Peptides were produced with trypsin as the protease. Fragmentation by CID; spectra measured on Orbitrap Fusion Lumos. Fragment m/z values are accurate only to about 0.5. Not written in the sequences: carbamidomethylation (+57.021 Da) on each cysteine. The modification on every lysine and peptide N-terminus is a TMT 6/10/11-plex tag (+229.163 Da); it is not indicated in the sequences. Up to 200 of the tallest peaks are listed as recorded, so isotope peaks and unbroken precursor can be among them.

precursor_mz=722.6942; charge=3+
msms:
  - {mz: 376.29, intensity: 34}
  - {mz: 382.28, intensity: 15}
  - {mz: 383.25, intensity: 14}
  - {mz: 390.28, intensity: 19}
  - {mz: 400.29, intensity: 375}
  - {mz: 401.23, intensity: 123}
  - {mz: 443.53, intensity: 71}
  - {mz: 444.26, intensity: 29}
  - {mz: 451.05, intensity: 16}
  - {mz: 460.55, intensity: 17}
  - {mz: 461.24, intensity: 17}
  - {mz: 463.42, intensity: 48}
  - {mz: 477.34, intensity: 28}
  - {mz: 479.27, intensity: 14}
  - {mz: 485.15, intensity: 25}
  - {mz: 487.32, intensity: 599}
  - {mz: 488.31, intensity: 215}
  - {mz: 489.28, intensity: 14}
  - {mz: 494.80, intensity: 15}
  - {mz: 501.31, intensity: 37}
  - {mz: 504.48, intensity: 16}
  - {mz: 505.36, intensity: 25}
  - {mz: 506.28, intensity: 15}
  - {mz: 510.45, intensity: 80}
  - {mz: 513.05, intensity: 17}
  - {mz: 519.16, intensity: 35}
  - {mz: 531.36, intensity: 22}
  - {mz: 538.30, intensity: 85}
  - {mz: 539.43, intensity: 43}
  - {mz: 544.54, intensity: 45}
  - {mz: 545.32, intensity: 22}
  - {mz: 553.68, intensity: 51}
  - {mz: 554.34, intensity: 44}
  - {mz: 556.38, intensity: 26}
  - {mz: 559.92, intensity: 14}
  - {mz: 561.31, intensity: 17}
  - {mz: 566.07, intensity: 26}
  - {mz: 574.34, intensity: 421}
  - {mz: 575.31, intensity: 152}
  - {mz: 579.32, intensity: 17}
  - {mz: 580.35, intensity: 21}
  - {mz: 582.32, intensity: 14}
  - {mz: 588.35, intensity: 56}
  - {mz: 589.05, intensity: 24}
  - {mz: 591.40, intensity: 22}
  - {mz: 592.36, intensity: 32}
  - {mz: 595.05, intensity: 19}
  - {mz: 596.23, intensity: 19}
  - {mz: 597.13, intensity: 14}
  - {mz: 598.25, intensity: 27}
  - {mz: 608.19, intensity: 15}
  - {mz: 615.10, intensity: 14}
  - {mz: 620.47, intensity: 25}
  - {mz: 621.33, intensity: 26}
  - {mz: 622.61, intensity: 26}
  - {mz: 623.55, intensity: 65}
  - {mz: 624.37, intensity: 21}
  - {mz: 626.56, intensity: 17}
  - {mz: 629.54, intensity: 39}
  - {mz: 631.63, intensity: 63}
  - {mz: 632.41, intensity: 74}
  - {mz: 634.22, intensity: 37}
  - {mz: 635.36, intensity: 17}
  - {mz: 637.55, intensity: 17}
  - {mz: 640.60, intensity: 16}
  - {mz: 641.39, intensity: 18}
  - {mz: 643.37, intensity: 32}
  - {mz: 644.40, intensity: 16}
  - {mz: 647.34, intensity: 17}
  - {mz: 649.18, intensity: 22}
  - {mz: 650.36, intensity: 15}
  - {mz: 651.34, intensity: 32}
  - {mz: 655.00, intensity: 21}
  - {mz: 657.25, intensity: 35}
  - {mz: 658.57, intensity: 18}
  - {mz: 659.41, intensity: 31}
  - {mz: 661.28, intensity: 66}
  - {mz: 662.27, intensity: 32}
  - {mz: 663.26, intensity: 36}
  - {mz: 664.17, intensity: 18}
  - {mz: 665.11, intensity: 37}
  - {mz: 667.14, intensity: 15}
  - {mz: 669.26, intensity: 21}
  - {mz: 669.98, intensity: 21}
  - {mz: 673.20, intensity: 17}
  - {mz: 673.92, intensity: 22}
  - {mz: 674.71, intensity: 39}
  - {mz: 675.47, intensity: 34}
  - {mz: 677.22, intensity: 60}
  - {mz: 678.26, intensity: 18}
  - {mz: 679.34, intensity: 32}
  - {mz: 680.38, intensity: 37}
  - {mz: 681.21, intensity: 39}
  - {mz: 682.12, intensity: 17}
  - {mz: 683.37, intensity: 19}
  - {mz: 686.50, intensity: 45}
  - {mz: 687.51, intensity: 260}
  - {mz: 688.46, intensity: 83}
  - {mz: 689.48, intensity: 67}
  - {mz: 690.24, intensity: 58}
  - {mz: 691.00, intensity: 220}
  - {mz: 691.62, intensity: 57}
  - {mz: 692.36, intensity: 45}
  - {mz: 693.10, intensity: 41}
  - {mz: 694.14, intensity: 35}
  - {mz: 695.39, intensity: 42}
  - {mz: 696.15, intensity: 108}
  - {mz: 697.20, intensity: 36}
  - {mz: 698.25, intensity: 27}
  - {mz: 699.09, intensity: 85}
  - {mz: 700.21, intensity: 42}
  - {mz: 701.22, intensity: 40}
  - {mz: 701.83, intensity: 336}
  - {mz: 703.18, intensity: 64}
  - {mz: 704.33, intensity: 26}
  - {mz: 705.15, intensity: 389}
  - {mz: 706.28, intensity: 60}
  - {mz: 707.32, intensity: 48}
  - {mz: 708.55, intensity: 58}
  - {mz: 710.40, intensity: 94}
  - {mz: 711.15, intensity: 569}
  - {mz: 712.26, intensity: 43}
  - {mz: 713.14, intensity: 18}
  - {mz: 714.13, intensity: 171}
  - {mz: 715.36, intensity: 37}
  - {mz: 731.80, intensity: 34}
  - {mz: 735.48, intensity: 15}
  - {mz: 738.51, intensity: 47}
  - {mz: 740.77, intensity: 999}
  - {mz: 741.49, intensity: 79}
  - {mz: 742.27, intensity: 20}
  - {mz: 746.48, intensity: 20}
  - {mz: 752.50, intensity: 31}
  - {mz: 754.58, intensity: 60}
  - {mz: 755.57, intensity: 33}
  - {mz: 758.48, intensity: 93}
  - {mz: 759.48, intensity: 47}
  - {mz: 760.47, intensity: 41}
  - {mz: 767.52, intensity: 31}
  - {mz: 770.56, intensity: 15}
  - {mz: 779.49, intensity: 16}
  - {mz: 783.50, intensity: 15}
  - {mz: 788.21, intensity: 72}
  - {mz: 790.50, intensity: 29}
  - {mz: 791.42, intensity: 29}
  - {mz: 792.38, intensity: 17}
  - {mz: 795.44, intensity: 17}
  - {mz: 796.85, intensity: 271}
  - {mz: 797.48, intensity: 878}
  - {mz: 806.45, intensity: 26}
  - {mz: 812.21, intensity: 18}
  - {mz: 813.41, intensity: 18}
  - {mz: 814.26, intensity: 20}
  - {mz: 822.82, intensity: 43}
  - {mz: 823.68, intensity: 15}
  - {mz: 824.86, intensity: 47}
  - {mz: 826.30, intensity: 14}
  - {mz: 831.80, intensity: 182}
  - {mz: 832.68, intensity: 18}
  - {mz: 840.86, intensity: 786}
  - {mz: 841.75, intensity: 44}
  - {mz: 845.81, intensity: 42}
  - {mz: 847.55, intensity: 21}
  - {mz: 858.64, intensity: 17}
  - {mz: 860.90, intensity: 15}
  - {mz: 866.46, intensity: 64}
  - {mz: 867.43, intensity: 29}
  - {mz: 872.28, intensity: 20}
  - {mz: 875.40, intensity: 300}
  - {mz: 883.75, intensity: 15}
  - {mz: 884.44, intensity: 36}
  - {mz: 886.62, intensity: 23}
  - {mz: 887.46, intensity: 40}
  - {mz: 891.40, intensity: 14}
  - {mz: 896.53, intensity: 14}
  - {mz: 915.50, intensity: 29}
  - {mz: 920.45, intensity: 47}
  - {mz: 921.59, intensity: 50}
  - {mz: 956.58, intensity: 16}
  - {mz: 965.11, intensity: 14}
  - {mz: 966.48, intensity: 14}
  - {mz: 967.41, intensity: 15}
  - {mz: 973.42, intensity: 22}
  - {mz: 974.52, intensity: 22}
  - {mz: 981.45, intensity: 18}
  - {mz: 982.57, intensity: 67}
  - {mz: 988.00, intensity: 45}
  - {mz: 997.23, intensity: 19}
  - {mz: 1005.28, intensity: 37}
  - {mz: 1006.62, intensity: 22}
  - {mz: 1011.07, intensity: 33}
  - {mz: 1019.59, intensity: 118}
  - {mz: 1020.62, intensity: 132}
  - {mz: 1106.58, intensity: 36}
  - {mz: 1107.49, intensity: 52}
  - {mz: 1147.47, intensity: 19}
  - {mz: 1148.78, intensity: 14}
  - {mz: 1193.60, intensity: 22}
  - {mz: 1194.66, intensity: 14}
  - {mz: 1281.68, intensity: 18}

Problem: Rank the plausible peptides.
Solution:
1. NVSTCEVSSSQAISSPQR | 99%

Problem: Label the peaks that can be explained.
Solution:
740.77 → b12^2+
840.86 → b14^2+
487.32 → y4
574.34 → y5
705.15 → b11^2+
400.29 → y3
796.85 → b13^2+
687.51 → y6
488.31 → y4 13C
575.31 → y5 13C
401.23 → y3 13C
1019.59 → b7
696.15 → b11-H2O^2+
758.48 → y7
510.45 → b7^2+
759.48 → y7 13C
920.45 → b6
1106.58 → b8
886.62 → y8
1193.60 → b9
1194.66 → b9 13C